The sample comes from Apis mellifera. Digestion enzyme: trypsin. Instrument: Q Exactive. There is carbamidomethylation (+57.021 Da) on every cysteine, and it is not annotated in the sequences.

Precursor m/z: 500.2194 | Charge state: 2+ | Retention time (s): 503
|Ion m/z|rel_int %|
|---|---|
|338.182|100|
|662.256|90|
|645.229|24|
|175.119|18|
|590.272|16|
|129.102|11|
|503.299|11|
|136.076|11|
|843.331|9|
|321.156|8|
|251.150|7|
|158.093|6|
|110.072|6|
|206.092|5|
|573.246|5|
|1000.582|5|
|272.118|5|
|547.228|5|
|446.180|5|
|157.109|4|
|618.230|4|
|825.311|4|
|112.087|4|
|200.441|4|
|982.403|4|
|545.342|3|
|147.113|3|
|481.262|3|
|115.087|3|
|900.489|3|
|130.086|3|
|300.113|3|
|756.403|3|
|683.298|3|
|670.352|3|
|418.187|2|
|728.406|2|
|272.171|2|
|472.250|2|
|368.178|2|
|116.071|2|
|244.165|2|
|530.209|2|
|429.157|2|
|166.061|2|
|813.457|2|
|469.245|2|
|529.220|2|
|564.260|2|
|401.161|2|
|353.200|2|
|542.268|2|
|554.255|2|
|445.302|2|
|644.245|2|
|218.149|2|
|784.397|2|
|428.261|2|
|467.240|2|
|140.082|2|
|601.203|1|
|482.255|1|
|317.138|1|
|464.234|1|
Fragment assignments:
ion	m/z
immonium R-NH3	112.087
immonium Y	136.076
y1-H2O	157.109
y1-NH3	158.093
y1	175.119
b2-NH3	300.113
b2	317.138
y2-NH3	321.156
y2	338.182
a3	418.187
b3-NH3	429.157
b3	446.180
b4-H2O	529.220
b4	547.228
y4	554.255
b5-H2O	644.245
b5-NH3	645.229
b5	662.256
y5	683.298
b6	825.311
y6	843.331
Proposed peptides:
- RCETDYR [99%]
Mods: only the fixed ones
Monoisotopic mass: 998.4240 Da
Precursor mass error: +0.3 ppm
Intensity explained: 67%
Bonds covered: 6 of 6
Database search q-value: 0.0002
Source protein: Fibrillin-2 (LOC100577456, A0A7M7MRJ5)
Organism: Apis mellifera
Order taken from the database: none